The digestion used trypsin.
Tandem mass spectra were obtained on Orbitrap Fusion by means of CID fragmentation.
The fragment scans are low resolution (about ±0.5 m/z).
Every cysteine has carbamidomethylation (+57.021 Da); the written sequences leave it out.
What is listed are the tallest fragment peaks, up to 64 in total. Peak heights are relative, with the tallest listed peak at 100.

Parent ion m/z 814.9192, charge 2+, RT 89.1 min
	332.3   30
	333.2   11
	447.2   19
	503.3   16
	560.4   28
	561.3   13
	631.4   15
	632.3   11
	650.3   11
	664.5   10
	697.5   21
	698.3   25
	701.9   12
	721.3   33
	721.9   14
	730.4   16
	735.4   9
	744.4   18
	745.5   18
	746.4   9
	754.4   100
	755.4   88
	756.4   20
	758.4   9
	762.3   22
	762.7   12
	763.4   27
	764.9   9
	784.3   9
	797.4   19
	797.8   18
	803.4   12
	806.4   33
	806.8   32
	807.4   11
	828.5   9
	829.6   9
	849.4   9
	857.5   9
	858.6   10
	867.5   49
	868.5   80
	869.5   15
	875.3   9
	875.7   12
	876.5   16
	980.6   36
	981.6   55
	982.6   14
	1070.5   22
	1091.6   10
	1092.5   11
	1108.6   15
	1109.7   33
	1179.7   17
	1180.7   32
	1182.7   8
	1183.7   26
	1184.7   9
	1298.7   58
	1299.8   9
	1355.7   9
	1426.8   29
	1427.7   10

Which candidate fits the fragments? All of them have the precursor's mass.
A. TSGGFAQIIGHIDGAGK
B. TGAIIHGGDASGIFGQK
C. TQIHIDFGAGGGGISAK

Pick A, TSGGFAQIIGHIDGAGK.

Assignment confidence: 99%
Fragment assignments: 332.3 [y(4)+]; 447.2 [y(5)+]; 560.4 [y(6)+]; 697.5 [y(7)+]; 754.4 [y(8)+]; 867.5 [y(9)+]; 980.6 [y(10)+]; 1108.6 [y(11)+]; 1179.7 [y(12)+]; 721.3 [y(15)++]; 1182.7 [b(12)+]; 1091.6 [y(11)-NH3+]; 503.3 [b(6)-H2O+]; 631.4 [b(7)-H2O+]; 744.4 [b(8)-H2O+]; 745.5 [b(8)-NH3+]; 857.5 [b(9)-H2O+]; 806.8 [precursor-NH3++]; 561.3 [y(6)+ isotope]; 746.4 [b(8)-NH3+ isotope]